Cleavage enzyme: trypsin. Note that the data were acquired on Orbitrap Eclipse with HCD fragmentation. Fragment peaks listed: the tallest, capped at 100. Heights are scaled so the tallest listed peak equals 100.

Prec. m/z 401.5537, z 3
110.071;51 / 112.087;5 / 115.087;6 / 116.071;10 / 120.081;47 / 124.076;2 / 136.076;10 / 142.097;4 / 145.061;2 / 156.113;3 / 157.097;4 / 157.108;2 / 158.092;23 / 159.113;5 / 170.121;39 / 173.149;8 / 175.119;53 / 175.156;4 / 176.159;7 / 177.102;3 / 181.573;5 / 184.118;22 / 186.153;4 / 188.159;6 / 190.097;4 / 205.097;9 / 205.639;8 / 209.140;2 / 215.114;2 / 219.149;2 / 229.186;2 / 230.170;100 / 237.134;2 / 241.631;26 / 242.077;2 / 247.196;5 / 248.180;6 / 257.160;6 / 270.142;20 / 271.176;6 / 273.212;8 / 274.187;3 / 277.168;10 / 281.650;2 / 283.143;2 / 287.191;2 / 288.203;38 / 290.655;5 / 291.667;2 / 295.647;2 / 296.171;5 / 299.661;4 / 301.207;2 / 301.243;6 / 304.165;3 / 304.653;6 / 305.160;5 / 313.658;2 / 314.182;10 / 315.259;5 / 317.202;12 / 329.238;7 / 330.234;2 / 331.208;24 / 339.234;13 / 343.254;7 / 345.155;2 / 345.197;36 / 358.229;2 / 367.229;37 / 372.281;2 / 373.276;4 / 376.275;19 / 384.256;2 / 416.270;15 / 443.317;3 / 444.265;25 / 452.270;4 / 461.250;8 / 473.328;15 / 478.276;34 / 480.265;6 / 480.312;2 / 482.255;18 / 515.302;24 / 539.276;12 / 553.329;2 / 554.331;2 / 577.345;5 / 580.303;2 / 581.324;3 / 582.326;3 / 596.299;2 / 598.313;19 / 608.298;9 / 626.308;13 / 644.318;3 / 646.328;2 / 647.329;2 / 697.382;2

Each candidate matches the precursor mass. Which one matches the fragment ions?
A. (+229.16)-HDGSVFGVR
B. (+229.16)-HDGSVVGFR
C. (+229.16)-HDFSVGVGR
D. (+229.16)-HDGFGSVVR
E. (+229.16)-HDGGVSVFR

A, sequence (+229.16)-HDGSVFGVR.

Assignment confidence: confident
Fragment ions:
175.119  y1+ +R
274.187  y2+ +V
331.208  y3+ +G
478.276  y4+ +F
577.345  y5+ +V
367.229  b1+ +(+229.16)-H
184.118  b1++
482.255  b2+ +D
241.631  b2++
539.276  b3+ +G
270.142  b3++
626.308  b4+ +S
313.658  b4++
157.108  y1-H2O+
158.092  y1-NH3+
257.160  y2-NH3+
314.182  y3-NH3+
461.250  y4-NH3+
608.298  b4-H2O+
304.653  b4-H2O++
339.234  a1+
598.313  a4+
145.061  GS internal
157.097  GV internal
177.102  FG-CO internal
205.097  FG internal
304.165  VFG internal
110.071  immonium H
112.087  immonium R-NH3
120.081  immonium F
230.170  intact tag